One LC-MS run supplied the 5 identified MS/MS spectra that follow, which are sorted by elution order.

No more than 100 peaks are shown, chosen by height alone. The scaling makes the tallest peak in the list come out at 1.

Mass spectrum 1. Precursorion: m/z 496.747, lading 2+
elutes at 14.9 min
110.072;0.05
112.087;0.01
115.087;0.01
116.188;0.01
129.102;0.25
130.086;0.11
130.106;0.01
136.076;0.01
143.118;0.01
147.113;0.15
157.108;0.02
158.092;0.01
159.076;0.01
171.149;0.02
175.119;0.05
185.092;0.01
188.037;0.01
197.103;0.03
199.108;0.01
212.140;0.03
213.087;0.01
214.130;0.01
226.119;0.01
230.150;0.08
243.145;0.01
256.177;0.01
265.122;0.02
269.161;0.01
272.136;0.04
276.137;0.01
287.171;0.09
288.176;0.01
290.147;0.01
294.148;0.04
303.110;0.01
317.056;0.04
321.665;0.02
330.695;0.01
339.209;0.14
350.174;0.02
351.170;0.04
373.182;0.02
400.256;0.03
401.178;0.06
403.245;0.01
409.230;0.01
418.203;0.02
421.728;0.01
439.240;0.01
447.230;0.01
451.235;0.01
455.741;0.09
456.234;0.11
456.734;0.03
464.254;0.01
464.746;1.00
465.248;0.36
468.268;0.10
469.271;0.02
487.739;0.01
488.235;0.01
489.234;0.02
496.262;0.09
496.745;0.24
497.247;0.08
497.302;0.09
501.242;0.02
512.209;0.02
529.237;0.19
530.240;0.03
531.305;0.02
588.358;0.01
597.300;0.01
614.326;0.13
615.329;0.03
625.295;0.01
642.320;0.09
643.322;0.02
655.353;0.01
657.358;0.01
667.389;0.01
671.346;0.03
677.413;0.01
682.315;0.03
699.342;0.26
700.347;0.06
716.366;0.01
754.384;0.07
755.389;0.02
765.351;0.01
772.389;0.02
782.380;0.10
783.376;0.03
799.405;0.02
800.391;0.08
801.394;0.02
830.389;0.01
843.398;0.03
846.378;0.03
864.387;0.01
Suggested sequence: RDEQLGM(+15.99)K
Posterior probability: 99%
Other contenders: nothing close
Fragment annotation: {"147.113": "y1", "294.148": "y2", "351.170": "y3", "464.254": "y4", "272.136": "b2", "401.178": "b3", "529.237": "b4", "265.122": "b4 2+", "642.320": "b5", "321.665": "b5 2+", "699.342": "b6", "350.174": "b6 2+", "846.378": "b7", "129.102": "y1-H2O", "130.086": "y1-NH3", "230.150": "y2-CH4SO", "276.137": "y2-H2O", "287.171": "y3-CH4SO", "400.256": "y4-CH4SO", "447.230": "y4-NH3", "657.358": "y6-CH4SO", "772.389": "y7-CH4SO", "512.209": "b4-NH3", "625.295": "b5-NH3", "682.315": "b6-NH3", "782.380": "b7-CH4SO", "373.182": "a3", "501.242": "a4", "614.326": "a5", "671.346": "a6", "464.746": "p-CH4SO 2+", "487.739": "p-H2O 2+", "488.235": "p-NH3 2+", "496.745": "p 2+", "112.087": "imm. R-NH3", "130.106": "y1-H2O M+1", "288.176": "y3-CH4SO M+1", "465.248": "p-CH4SO 2+ M+1", "497.247": "p 2+ M+1", "530.240": "b4 M+1", "615.329": "a5 M+1", "643.322": "b5 M+1", "700.347": "b6 M+1", "783.376": "b7-CH4SO M+1"}

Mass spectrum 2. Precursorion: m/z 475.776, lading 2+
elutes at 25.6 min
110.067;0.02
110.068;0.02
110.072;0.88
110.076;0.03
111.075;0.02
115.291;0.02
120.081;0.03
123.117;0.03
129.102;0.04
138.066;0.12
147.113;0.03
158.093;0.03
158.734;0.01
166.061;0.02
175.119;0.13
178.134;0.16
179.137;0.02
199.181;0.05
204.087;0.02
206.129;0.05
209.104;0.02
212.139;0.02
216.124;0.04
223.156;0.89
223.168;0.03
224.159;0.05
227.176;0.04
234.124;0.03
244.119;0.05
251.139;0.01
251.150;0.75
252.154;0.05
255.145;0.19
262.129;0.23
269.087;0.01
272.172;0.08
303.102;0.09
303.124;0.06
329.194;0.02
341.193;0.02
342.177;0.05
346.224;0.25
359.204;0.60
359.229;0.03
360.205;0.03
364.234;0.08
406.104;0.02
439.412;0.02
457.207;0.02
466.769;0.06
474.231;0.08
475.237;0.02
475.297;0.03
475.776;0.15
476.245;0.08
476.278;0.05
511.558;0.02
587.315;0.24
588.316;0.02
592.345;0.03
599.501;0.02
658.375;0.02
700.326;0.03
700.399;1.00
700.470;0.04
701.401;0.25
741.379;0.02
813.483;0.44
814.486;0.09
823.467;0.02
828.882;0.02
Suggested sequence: HLLPQQSK
Posterior probability: 98%
Other contenders: nothing close
Fragment annotation: {"147.113": "y1", "587.315": "y5", "700.399": "y6", "813.483": "y7", "251.150": "b2", "364.234": "b3", "359.204": "b6 2+", "129.102": "y1-H2O", "346.224": "b3-H2O", "223.156": "a2", "466.769": "p-H2O 2+", "475.776": "p 2+", "199.181": "LL-CO internal", "227.176": "LL internal", "110.072": "imm. H", "111.075": "imm. H M+1", "224.159": "a2 M+1", "252.154": "b2 M+1", "476.278": "p 2+ M+1", "588.316": "y5 M+1", "701.401": "y6 M+1", "814.486": "y7 M+1"}

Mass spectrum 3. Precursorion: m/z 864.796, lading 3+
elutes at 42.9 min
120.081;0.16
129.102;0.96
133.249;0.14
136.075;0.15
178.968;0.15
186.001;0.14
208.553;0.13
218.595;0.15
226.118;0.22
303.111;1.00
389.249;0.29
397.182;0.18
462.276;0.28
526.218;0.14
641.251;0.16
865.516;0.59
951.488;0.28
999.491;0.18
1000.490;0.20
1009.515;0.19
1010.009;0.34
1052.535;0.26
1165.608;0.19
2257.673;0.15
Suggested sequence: VFKSLPGQNEDLVLTGYQVDKNK
Posterior probability: 90%
Other contenders: nothing close
Fragment annotation: {"389.249": "y3", "951.488": "y8", "1052.535": "y9", "1165.608": "y10", "1009.515": "y18 2+", "462.276": "b4", "129.102": "y1-H2O", "1000.490": "y18-H2O 2+", "397.182": "PGQN internal", "641.251": "PGQNED internal", "120.081": "imm. F", "136.075": "imm. Y", "1010.009": "y18 2+ M+1"}

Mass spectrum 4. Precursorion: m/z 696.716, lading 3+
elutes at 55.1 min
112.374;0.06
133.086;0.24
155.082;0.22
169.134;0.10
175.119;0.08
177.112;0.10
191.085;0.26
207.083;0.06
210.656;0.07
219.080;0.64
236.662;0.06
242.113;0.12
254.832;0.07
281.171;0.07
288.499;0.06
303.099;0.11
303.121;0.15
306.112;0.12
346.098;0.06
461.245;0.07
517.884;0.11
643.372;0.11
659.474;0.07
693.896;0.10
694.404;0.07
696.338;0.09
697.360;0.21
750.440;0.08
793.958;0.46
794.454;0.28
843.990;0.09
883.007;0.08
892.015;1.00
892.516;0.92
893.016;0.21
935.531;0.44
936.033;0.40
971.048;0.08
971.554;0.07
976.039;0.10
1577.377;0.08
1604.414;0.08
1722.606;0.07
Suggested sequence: M(+15.99)ASPVSITWAVRPLTLSSR
Posterior probability: 90%
Other contenders: nothing close
Fragment annotation: {"175.119": "y1", "643.372": "y11 2+", "693.896": "y12 2+", "750.440": "y13 2+", "793.958": "y14 2+", "892.015": "y16 2+", "935.531": "y17 2+", "971.048": "y18 2+", "219.080": "b2", "306.112": "b3", "883.007": "y16-H2O 2+", "155.082": "b2-CH4SO", "242.113": "b3-CH4SO", "191.085": "a2", "694.404": "y12 2+ M+1", "794.454": "y14 2+ M+1", "892.516": "y16 2+ M+1", "893.016": "y16 2+ M+2", "936.033": "y17 2+ M+1", "971.554": "y18 2+ M+1"}

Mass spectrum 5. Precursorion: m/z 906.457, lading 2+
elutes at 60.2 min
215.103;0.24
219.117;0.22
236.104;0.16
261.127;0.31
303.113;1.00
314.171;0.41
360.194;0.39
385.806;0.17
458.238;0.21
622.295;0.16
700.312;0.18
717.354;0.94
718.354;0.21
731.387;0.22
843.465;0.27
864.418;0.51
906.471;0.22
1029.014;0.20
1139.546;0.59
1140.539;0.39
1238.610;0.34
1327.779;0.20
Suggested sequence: VDVIM(+15.99)VFQFPSTEQR
Posterior probability: 90%
Other contenders: nothing close
Fragment annotation: {"717.354": "y6", "864.418": "y7", "1139.546": "y9", "1238.610": "y10", "215.103": "b2", "314.171": "b3", "261.127": "IM(+15.99) internal", "360.194": "VIM(+15.99) internal", "718.354": "y6 M+1", "1140.539": "y9 M+1"}

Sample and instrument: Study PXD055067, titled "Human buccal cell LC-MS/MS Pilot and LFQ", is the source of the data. Species sampled: Homo sapiens. TRIzol protein extraction from buccal cells, buffer exchange to ammonium bicarbonate, ethyl acetate detergent removal, Lys-C/trypsin digestion; nanoLC C18 EasySpray 2 h gradient, Q Exactive HF-X top20 DDA, label-free quantification. Protein digestion was performed with trypsin. Instrument used: Q Exactive HF-X. Fragmentation used: HCD.